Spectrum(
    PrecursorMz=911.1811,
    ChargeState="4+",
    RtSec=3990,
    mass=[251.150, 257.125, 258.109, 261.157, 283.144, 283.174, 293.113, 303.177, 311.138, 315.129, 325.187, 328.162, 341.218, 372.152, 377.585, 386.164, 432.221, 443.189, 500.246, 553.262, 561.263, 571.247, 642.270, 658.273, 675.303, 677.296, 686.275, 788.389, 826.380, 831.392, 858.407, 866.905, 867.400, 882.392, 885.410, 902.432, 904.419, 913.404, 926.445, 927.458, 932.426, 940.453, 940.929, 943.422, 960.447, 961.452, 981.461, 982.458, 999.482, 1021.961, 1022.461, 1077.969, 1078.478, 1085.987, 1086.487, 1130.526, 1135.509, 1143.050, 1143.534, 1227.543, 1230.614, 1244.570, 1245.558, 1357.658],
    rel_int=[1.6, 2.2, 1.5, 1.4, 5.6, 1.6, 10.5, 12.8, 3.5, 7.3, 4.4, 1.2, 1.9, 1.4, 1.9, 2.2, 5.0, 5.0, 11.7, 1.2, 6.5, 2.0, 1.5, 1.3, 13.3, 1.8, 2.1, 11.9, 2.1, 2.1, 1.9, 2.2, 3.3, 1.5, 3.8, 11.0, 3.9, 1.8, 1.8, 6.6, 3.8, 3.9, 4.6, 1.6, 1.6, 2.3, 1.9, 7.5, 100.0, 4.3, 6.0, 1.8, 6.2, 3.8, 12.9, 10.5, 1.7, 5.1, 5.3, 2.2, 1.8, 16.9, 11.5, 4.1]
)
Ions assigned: QQ internal = 257.125; b3 = 258.109; FY-CO internal = 283.144; YE internal = 293.113; y2 = 303.177; FY internal = 311.138; DAQ internal = 315.129; PNL internal = 325.187; AQQ internal = 328.162; ILN internal = 341.218; DQQ internal = 372.152; b4 = 386.164; y3 = 432.221; DAQQ internal = 443.189; y8^2+ = 500.246; FYEI internal = 553.262; y4 = 561.263; y5-NH3 = 658.273; y5 = 675.303; y6 = 788.389; b14^2+ = 831.392; b15^2+ = 866.905; b15^2+ iso1 = 867.400; y7-NH3 = 885.410; y7 = 902.432; b8-H2O = 943.422; b8 = 961.452; y8-H2O = 981.461; y8-NH3 = 982.458; y8 = 999.482; b17^2+ = 1021.961; b17^2+ iso1 = 1022.461; b18-NH3^2+ = 1077.969; b18^2+ = 1086.487; y9 = 1130.526; y10-NH3 = 1227.543; y10 = 1244.570; y11 = 1357.658
Proposed sequence: ADAQQNK(+58.01)FNKDQQSAFYEILNMPNLNEEQR (prob. 50%); anything else (prob. 50%)
Precursor neutral mass: 3640.695 Da

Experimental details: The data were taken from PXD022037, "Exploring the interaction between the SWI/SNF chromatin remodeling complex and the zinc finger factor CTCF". The specimen is from Homo sapiens. The sample: strain: WiT49; material: cell lysate immunoprecipitate; genotype: CTCF overexpression; treatment: anti-CTCF immunoprecipitation; lysate pretreatment: none. The digest was prepared with trypsin. The measurements used Q Exactive HF as the mass spectrometer and HCD for fragmentation.